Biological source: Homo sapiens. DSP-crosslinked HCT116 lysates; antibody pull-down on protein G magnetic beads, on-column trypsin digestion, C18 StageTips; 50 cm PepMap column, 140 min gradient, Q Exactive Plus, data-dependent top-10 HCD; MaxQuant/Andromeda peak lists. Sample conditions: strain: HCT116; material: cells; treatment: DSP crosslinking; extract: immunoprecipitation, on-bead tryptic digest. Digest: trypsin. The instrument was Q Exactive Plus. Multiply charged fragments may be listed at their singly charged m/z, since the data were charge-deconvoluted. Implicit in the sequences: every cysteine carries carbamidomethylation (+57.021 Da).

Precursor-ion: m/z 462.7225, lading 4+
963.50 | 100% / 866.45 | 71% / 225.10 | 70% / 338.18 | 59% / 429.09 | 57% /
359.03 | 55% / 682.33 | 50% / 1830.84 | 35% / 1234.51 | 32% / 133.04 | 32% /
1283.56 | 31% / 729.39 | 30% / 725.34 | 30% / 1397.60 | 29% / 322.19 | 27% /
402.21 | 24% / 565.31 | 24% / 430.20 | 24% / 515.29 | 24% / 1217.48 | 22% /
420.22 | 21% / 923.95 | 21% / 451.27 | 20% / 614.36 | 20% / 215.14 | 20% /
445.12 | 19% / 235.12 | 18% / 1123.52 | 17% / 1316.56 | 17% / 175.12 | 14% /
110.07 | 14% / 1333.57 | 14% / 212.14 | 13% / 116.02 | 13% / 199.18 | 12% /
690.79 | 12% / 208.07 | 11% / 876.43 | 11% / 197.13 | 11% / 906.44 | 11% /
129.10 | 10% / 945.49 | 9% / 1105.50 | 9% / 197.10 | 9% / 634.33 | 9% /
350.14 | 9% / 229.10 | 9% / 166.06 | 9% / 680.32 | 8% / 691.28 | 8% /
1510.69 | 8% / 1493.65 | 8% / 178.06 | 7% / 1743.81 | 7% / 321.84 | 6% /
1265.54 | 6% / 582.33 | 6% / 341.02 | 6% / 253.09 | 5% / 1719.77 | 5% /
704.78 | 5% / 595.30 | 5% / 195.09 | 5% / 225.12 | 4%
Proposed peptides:
  SHLLNCCPHDVLSGT(-h2o)R (low, 60%)
  SHLLNCCPHDVLS(-h2o)GTR (very low, 25%)
Taxon: Homo sapiens
Measured neutral mass: 1846.861 Da
What each peak is under the best match: 110.07 imm(H) | 133.04 imm(C(cam)) | 175.12 y1 | 197.10 a2 | 225.10 b2 | 235.12 int PH | 253.09 int HD | 321.84 y9+++ | 338.18 b3 | 350.14 int PHD | 402.21 y4 | 451.27 b4 | 515.29 y5 | 565.31 b5 | 614.36 y6 | 690.79 y12-NH3++ | 725.34 b6 | 729.39 y7 | 866.45 y8 | 945.49 y9-H2O | 963.50 y9 | 1123.52 y10 | 1217.48 b10-NH3 | 1234.51 b10 | 1283.56 y11 | 1316.56 b11-NH3 | 1333.57 b11 | 1397.60 y12 | 1493.65 y13-NH3 | 1510.69 y13 | 1743.81 y15-NH3